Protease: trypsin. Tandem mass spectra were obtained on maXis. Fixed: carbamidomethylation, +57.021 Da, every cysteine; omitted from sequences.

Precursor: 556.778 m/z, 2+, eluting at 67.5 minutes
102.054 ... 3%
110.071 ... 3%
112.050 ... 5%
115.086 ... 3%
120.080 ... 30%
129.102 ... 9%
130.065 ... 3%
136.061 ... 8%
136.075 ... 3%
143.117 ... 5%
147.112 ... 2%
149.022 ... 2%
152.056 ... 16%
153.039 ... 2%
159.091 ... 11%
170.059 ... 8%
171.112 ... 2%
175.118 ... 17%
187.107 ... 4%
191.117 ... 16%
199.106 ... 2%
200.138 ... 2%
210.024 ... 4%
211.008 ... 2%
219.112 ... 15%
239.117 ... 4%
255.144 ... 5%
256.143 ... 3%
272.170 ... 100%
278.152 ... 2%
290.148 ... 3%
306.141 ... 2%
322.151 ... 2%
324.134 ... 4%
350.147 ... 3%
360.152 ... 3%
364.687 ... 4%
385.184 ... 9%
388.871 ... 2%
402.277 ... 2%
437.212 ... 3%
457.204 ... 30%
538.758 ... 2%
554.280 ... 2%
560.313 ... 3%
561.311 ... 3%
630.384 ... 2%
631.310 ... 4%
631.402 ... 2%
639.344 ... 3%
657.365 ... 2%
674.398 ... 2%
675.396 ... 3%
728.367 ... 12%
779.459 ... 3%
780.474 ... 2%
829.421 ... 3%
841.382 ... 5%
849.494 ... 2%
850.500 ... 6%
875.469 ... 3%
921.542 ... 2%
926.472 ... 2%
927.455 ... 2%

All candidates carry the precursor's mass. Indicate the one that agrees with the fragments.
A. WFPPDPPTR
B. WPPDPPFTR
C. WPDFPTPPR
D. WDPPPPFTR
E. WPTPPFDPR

Answer E: WPTPPFDPR.

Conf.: near certain, 99%
Fragment matches:
y2: 272.170
imm F: 120.080
internal PPFD: 457.204
y1: 175.118
y6: 728.367
imm W: 159.091
b3: 385.184
y2-17: 255.144
b7: 841.382
y6^2: 364.687
y5: 631.310
y7: 829.421
a2: 256.143
internal PFD: 360.152
internal PT-28: 171.112
y8: 926.472
internal PT: 199.106